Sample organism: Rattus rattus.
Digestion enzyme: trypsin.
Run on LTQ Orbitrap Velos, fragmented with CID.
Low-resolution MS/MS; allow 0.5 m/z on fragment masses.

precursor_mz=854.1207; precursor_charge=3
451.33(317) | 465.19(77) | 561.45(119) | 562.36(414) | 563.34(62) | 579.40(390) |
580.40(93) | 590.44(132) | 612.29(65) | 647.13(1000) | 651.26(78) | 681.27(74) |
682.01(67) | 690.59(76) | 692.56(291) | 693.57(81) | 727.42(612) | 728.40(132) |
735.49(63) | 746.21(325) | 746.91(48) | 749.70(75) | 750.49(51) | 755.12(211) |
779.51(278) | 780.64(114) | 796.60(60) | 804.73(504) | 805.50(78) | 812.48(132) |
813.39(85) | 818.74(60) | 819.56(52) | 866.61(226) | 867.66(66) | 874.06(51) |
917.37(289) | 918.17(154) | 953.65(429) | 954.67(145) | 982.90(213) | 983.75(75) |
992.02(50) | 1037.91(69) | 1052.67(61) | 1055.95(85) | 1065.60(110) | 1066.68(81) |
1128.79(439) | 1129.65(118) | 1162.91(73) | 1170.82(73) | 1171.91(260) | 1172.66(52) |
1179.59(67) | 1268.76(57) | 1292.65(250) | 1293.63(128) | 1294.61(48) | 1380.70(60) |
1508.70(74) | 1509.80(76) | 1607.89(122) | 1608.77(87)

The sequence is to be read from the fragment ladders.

In neutral form, the 3+ precursor at m/z 854.1207 has a mass of 2559.340 Da.

y-ion ladder, read starting at the C-terminus, from H2O plus a proton (19.018):
y1 451.33: +432.31 = K(+304.21)
y2 579.40: +128.07 = Q
y3 692.56: +113.16 = L/I
y4 779.51: +86.95 = S
y5 866.61: +87.10 = S
y6 953.65: +87.04 = S
y7 1052.67: +99.02 = V
y9 1268.76: +216.09 = tentatively D + T, or E + S, order unknown
Delta (MH+ - last y): 1291.59 = a gap of unknown composition

b series read N-terminus first; origin at a proton (1.007):
b1 465.19: +464.18 = C(+57.02) with the terminal +304.21
b2 612.29: +147.10 = F
b3 727.42: +115.13 = D
b(n) 1065.60: +338.18 = a gap of unknown composition
b(n) 1179.59: +113.99 = N
b(n) 1292.65: +113.06 = L/I
b(n) 1508.70: +216.05 = tentatively D + T, or E + S, order unknown
b(n) 1607.89: +99.19 = V

Together the steps give [+304.2054]-C[+57.0215]FD(338.18 Da)NL(216.05 Da)VSSSLQK[+304.2054], with each open stretch written as its mass. Mass does not tell L from I, so L stands for either.

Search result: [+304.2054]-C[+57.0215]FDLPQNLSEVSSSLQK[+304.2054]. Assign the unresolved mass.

The gap of 338.18 is LPQ, calculated 338.195.
The gap of 216.05 is SE, calculated 216.075.
Peptide mass: 2559.346 Da (calculated).

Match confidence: high
Assignments: 451.33 -> y1, 465.19 -> b1, 561.45 -> y2-H2O, 579.40 -> y2, 580.40 -> y2 M+1, 590.44 -> b7++, 612.29 -> b2, 647.13 -> b8++, 690.59 -> b9++, 692.56 -> y3, 693.57 -> y3 M+1, 727.42 -> b3, 728.40 -> b3 M+1, 746.21 -> b10-H2O++, 755.12 -> b10++, 779.51 -> y4, 780.64 -> y4 M+1, 804.73 -> b11++, 812.48 -> y12++ or a4, 866.61 -> y5, 867.66 -> y5 M+1, 917.37 -> y14++, 953.65 -> y6, 954.67 -> y6 M+1, 1052.67 -> y7, 1055.95 -> b16++, 1065.60 -> b6, 1066.68 -> b6 M+1, 1179.59 -> b7, 1268.76 -> y9, 1292.65 -> b8, 1293.63 -> b8 M+1, 1508.70 -> b10, 1509.80 -> b10 M+1, 1607.89 -> b11, 1608.77 -> b11 M+1